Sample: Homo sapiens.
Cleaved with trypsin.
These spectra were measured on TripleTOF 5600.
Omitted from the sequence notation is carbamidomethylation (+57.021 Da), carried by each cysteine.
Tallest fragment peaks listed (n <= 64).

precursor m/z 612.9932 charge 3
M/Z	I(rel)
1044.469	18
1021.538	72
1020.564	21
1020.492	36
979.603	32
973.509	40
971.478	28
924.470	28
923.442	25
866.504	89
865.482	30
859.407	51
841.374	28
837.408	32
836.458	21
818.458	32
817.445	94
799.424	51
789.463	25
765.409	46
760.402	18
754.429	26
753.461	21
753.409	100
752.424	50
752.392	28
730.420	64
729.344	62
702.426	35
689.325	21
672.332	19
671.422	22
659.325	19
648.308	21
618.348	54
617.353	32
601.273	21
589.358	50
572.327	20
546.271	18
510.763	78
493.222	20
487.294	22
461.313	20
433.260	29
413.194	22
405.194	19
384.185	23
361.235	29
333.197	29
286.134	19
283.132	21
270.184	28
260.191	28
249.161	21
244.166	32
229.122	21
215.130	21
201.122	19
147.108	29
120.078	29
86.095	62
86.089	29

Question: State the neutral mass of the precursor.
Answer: The m/z less the proton mass (1.00728), all multiplied by 3, is 1835.958 Da.

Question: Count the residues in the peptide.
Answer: Number of residues: 15.

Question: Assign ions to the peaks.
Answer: 333.197 y2 +WK, 618.348 y4 +WV, 765.409 y5 +F, 836.458 y6 +A, 510.763 y8(2+) +PS, 433.260 b3 +LRY, 617.353 b5 +PS, 730.420 b6 +L, 817.445 b7 +S, 405.194 int. AFW, 86.095 imm(L/I), 120.078 imm(F)

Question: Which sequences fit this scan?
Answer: LRYPSLSPSAFWVWK
Confidence in the match: near certain, 99%

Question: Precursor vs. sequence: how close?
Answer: The expected m/z is 612.9980, making the error -7.9 ppm.